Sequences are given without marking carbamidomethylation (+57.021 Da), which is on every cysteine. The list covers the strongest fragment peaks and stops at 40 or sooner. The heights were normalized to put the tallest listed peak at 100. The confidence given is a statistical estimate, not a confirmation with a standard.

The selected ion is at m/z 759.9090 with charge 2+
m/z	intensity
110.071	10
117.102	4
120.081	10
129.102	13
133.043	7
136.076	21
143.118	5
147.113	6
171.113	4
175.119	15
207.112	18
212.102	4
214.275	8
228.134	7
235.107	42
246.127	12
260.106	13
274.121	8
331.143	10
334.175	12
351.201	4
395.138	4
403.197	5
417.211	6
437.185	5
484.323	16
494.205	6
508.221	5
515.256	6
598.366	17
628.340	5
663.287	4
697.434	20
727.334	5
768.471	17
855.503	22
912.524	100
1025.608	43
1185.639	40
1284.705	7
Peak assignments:
| m/z | ion |
|---|---|
| 133.04 | imm C(cam) |
| 136.08 | imm Y |
| 143.12 | int AV-CO |
| 171.11 | int AV |
| 175.12 | y_1+ |
| 207.11 | a_2+ |
| 212.10 | int NP |
| 235.11 | b_2+ |
| 246.13 | int CL-CO |
| 260.11 | int VC |
| 274.12 | int CL |
| 331.14 | int AVC |
| 334.18 | b_3+ |
| 484.32 | y_4+ |
| 494.21 | b_4+ |
| 598.37 | y_5+ |
| 697.43 | y_6+ |
| 768.47 | y_7+ |
| 855.50 | y_8+ |
| 912.52 | y_9+ |
| 1025.61 | y_10+ |
| 1185.64 | y_11+ |
| 1284.71 | y_12+ |
Putative peptide: YAVCLGSAVNPVLR
Confidence in the match: near certain
Formula: C67H111N19O19S
Calculated mass: 1517.8024 Da
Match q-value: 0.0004
Precursor neutral mass: 1517.803 Da
Order not fixed by the main ion series: Y1-A2, P11-L13

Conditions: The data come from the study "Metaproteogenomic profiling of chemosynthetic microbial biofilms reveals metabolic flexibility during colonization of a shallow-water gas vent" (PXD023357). Sample conditions: organism: microbial mat metagenome (Epsilon- and Gammaproteobacteria); material: filamentous microbial biofilm; setting: shallow-water marine gas vent, about 3 m depth; extract: total protein, Laemmli buffer and urea, in-gel trypsin digest; method: label-free nanoLC-MS/MS, C18, Q Exactive HF, data-dependent acquisition. The protease used was trypsin.